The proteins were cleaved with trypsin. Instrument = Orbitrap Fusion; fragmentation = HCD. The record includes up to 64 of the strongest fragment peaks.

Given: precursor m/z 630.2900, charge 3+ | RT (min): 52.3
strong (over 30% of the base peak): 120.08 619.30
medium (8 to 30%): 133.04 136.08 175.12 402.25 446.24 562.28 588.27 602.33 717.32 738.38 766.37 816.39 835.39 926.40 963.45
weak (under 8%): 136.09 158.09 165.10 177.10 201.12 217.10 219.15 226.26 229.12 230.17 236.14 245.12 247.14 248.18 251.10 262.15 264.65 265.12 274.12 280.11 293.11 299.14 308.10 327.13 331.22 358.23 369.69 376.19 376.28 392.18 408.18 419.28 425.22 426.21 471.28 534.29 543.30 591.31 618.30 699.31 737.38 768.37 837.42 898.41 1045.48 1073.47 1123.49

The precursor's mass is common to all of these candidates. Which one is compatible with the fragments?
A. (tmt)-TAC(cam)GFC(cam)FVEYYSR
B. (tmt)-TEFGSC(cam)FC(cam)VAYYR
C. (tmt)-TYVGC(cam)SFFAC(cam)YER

Answer: A, (tmt)-TAC(cam)GFC(cam)FVEYYSR. b and y ions matched in the spectrum: 15 for A, 2 for B and 2 for C.

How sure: near certain, 99%
Fragment ions: 175.12 = y1; 262.15 = y2; 425.22 = y3; 588.27 = y4; 717.32 = y5; 816.39 = y6; 963.45 = y7; 1123.49 = y8; 331.22 = b1; 402.25 = b2; 562.28 = b3; 619.30 = b4; 766.37 = b5; 926.40 = b6; 1073.47 = b7; 158.09 = y1-NH3; 245.12 = y2-NH3; 408.18 = y3-NH3; 699.31 = y5-H2O; 534.29 = a3; 591.31 = a4; 738.38 = a5; 898.41 = a6; 1045.48 = a7; 201.12 = VE-CO internal; 219.15 = FV-CO internal; 229.12 = VE internal; 247.14 = FV internal; 251.10 = YS internal; 265.12 = EY-CO internal; 280.11 = FC(cam)-CO internal; 293.11 = EY internal; 299.14 = YY-CO internal; 308.10 = FC(cam) internal; 327.13 = YY internal; 376.19 = FVE internal; 120.08 = F immonium; 133.04 = C(cam) immonium; 136.08 = Y immonium; 230.17 = intact tag